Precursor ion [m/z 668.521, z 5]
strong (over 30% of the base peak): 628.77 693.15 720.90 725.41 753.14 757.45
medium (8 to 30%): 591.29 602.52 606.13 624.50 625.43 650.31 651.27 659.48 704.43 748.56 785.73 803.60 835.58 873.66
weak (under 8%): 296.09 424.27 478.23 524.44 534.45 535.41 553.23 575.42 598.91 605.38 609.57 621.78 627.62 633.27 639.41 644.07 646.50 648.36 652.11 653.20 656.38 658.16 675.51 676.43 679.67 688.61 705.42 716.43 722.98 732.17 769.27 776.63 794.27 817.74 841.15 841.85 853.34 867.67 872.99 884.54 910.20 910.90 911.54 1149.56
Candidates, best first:
#1 EALQEAGM[Oxidation]DKDTSQNVEHIHGTNILIDDTK, probability 0.90
PTMs: oxidation on M8
Chemical formula: C138H224N40O54S
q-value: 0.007
Protein: Elongation factor 2 (fusA, A0A558GC71)
Residues: 518-547
Species: Haloferax volcanii
Stretches of unproven order: E1-Q14, N15-V16, E17-I24, D27-K30
Fragment ions: 424.27: b4-H2O; 478.23: y4; 591.29: y5; 624.50: b6-H2O; 625.43: b6-NH3; 704.43: y6; 705.42: y6 13C; 803.60: y14++ or b22+++; 867.67: b16++; 910.20: y16++

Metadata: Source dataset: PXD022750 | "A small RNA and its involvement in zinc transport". This sample is of Haloferax volcanii origin. The sample: strain: H66; genotype: wild type; material: cells; extract: cytosolic fraction; medium: Hv-Ca medium with uracil; time: exponential phase (OD650 0.6-0.74). The proteins were cleaved with trypsin. Precursors were fragmented using CID; instrument: LTQ Orbitrap Velos. MS2 resolution: low (0.5 m/z tolerance).